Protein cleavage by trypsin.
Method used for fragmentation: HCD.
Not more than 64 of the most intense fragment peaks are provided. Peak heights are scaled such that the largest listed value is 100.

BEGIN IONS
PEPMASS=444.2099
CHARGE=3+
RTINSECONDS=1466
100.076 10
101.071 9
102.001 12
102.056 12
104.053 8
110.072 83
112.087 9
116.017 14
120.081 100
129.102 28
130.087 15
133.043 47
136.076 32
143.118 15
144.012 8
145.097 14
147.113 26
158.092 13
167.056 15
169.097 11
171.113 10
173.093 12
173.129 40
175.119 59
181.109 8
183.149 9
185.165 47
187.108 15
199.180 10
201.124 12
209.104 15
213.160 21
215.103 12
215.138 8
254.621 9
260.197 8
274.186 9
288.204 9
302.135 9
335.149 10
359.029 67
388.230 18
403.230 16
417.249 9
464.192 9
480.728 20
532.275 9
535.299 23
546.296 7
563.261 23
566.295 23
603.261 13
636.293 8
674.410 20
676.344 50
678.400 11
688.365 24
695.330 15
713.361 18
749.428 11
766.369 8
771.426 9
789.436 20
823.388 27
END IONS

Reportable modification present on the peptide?
Yes - carbamidomethylation on C1 and carbamidomethylation on C7.

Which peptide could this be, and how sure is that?
C[+57.0215]PLHGAC[+57.0215]FNVR
Confidence: very high, 99%

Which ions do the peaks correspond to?
110.072 -> immonium H, 112.087 -> immonium R-17, 120.081 -> immonium F, 133.043 -> a(1), 158.092 -> y(1)-17, 175.119 -> y(1), 254.621 -> b(4)(2+), 274.186 -> y(2), 388.230 -> y(3), 480.728 -> y(8)(2+), 535.299 -> y(4), 636.293 -> b(6), 695.330 -> y(5), 766.369 -> y(6), 823.388 -> y(7)

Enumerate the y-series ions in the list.
y1, y2, y3, y4, y5, y6, y7 and y8.

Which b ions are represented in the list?
b4 and b6.

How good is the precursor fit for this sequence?
The calculated value is m/z 444.2096, and the resulting error is +0.6 ppm.